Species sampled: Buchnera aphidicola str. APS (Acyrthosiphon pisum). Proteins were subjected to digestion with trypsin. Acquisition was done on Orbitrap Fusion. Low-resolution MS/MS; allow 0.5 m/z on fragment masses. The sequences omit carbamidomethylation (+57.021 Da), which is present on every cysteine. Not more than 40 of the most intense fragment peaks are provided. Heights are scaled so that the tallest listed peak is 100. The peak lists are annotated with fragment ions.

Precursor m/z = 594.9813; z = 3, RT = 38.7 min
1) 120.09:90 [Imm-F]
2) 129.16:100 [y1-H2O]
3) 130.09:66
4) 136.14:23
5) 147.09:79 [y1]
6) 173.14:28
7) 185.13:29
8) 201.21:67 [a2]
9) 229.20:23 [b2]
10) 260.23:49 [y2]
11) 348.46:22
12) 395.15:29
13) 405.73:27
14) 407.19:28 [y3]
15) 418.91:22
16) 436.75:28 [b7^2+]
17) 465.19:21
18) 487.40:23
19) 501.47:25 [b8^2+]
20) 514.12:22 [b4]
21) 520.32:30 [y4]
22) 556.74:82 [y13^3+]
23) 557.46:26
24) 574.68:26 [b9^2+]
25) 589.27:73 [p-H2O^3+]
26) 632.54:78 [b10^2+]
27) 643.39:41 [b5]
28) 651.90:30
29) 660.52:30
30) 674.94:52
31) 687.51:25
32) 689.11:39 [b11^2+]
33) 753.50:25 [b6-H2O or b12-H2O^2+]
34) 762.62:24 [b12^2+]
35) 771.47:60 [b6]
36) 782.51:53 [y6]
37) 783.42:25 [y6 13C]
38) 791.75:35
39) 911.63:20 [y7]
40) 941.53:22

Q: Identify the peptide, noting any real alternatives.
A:
  DLREEKTEFDIFLK - confident

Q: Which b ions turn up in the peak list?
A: b2, b4, b5, b6, b7, b8, b9, b10, b11 and b12.

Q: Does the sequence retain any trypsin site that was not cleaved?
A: It contains 2, located after R3 and K6.

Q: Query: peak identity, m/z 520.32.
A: The peak at m/z 520.32 comes from y4, that is, the last 4 residues (IFLK), charge 1+.